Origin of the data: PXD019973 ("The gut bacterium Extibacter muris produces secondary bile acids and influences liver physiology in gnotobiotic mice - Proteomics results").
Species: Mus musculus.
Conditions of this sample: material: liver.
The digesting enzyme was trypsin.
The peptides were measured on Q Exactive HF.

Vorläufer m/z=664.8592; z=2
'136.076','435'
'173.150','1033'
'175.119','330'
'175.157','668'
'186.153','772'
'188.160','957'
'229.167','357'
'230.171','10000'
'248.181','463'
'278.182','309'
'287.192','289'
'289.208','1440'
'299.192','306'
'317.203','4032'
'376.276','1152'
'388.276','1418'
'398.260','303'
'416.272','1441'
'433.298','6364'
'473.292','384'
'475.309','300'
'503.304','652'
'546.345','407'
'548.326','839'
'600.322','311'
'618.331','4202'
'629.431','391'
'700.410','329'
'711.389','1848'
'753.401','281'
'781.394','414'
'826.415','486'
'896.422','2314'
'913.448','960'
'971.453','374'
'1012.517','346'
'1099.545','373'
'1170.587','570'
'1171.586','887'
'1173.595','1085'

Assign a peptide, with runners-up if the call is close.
{"(tmt)-SVSDYDGK(tmt)": "99%"}

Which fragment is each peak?
136.076 is Imm-Y, 230.171 is intact tag, 289.208 is a1, 317.203 is b1, 376.276 is y1, 388.276 is a2, 398.260 is b2-H2O, 416.272 is b2, 433.298 is y2, 475.309 is a3, 503.304 is b3, 548.326 is y3, 600.322 is b4-H2O, 618.331 is b4, 711.389 is y4, 753.401 is a5, 781.394 is b5, 826.415 is y5, 896.422 is b6, 913.448 is y6, 1012.517 is y7

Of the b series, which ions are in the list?
b1, b2, b3, b4, b5 and b6.

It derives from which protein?
Protein disulfide-isomerase (P4hb, P09103), residues 266 to 273.

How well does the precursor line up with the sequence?
Using the theoretical m/z of 664.8585, one obtains an error of +1.0 ppm.

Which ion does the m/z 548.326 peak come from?
The signal at m/z 548.326 is annotated y3: the last 3 residues (DGK), charge 1+.